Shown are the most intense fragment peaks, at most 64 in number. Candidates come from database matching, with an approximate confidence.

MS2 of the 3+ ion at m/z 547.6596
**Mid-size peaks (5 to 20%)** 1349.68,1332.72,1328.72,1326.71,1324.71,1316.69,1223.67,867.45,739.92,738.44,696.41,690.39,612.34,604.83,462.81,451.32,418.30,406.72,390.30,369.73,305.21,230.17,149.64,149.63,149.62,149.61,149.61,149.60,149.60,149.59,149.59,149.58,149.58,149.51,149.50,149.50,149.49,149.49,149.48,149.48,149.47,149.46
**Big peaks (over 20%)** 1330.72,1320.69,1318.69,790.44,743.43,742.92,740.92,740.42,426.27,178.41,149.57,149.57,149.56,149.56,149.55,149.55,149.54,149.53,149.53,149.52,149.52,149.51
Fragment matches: no ion series assigned
Possible sequences: no confident match
Measured neutral mass: 1639.957 Da

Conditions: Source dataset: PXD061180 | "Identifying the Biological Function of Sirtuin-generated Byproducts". Organism: Homo sapiens. Recorded for this sample: strain: HCT116; material: cell lysate; extract: soluble fraction after 48-58 °C heat gradient; multiplexed treatments: water control, O-acetyl-ADP-ribose, ADP-ribose, nicotinamide, NAD, AMP (1 mM each). Enzyme used for proteolysis: trypsin. The measurements used Orbitrap Fusion Lumos as the mass spectrometer and HCD for fragmentation.